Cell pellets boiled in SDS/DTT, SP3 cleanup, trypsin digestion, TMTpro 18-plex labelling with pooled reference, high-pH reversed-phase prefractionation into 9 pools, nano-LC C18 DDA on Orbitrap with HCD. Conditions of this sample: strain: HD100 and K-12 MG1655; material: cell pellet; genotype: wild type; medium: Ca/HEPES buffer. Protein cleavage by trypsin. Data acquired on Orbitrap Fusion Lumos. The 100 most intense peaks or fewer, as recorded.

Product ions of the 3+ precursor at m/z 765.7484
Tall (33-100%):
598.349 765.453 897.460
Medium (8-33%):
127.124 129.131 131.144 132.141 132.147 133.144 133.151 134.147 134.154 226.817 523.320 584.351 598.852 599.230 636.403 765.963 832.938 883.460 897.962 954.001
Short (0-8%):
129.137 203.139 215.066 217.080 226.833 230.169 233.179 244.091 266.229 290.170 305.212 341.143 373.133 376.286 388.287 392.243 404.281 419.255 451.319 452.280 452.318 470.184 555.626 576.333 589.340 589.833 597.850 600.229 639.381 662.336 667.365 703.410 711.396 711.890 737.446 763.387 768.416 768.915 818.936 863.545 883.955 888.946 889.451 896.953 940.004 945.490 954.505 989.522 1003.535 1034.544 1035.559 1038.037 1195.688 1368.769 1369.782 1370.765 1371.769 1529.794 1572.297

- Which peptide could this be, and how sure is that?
  (tmtpro)-NNETK(tmtpro)PENEEIVSAI, confident

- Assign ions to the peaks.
  127.124 [reporter], 129.131 [reporter], 129.137 [reporter], 131.144 [reporter], 132.141 [reporter], 132.147 [reporter], 133.144 [reporter], 133.151 [reporter], 134.147 [reporter], 134.154 [reporter], 203.139 [y2], 244.091 [int(NE)], 290.170 [y3], 305.212 [tag ion], 341.143 [int(PEN)], 373.133 [int(ENE)], 419.255 [b1], 470.184 [int(PENE)], 589.340 [b5-H2O^2], 589.833 [b5-NH3^2], 598.349 [b5^2], 598.852 [b5^2 isotope], 599.230 [int(PENEE)], 600.229 [int(PENEE) isotope], 662.336 [b3], 711.396 [b7^2], 763.387 [b4], 768.416 [b8^2], 768.915 [b8^2 isotope], 832.938 [b9^2], 888.946 [b10-NH3^2], 889.451 [b10-NH3^2 isotope], 897.460 [b10^2], 897.962 [b10^2 isotope], 945.490 [b11-NH3^2], 954.001 [b11^2], 954.505 [b11^2 isotope], 1003.535 [b12^2], 1038.037 [b13-H2O^2], 1195.688 [b5]

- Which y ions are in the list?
  y2 and y3.

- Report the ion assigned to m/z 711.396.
  It is b7^2 at m/z 711.396: the first 7 residues (NNETKPE), charge 2+.